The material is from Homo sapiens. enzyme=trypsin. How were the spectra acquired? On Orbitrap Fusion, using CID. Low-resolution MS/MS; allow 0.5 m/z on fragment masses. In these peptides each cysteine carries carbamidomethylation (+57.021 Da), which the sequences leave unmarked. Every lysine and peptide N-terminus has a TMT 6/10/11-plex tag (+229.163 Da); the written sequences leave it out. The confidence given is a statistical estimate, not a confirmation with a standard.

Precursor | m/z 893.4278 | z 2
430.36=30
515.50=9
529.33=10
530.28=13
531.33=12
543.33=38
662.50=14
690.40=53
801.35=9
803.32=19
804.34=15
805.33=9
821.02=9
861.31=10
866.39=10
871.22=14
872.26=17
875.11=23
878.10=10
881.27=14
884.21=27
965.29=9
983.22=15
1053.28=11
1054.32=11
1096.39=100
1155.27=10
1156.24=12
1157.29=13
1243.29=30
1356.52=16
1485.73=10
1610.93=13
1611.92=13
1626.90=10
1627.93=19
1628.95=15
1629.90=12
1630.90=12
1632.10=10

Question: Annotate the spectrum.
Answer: 1096.39 y9; 1243.29 y10 +F; 1356.52 y11 +I; 1485.73 y12 +E; 430.36 b2 +AE; 543.33 b3 +I; 690.40 b4 +F; 866.39 b6-H2O; 515.50 a3; 662.50 a4

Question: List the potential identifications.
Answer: AEIFPPSGMEYCR (prob. 0.99)

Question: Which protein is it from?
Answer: Trafficking protein particle complex subunit 10 (TRAPPC10, P48553), residues 1063 to 1075.

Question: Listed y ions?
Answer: y9, y10, y11 and y12.

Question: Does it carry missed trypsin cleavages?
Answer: No.